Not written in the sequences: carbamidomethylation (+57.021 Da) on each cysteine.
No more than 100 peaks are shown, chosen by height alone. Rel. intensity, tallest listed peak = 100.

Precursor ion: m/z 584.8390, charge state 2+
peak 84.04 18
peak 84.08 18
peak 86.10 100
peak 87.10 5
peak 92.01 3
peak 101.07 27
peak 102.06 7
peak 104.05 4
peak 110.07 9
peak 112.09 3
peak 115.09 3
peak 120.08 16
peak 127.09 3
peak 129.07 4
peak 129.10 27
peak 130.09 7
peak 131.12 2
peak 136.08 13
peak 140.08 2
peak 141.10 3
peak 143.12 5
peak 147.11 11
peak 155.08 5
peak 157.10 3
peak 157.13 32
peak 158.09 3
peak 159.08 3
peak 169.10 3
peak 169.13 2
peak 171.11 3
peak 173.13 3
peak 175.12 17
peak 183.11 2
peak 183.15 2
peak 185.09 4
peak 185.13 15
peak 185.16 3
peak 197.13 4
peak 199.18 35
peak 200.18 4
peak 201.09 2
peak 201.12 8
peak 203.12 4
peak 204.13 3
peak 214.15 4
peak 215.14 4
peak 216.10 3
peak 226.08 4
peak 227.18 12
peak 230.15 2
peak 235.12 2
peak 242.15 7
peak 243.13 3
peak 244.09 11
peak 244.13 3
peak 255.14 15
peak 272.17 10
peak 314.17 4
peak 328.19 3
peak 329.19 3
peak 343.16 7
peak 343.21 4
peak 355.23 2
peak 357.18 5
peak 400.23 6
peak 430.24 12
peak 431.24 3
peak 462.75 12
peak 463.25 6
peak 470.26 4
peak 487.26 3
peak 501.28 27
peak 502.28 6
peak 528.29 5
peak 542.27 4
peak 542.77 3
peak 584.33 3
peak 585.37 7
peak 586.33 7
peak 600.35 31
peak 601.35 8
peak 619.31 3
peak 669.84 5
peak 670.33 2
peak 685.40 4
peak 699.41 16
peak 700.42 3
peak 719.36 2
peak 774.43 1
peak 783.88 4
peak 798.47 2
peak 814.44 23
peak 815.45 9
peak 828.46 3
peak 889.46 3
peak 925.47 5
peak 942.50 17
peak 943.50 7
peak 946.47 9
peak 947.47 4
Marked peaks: 86.10 immonium L/I; 87.10 immonium L/I isotope; 112.09 immonium R-NH3; 158.09 y1-NH3; 175.12 y1; 343.16 b3; 430.24 y4; 431.24 y4 isotope; 501.28 y5; 502.28 y5 isotope; 600.35 y6; 601.35 y6 isotope
Match: NLDILVATPGR, probability 95%
Molecular formula: C51H89N15O16
Theoretical neutral mass: 1167.6612 Da
Precursor error: +1.9 ppm
Intensity explained: 27%
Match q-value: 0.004
Observed mass: 1167.663 Da
Residues whose order the peaks leave open: N1-D3, T8-G10

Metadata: Proteins were proteolysed with trypsin. MS/MS acquired on Q Exactive.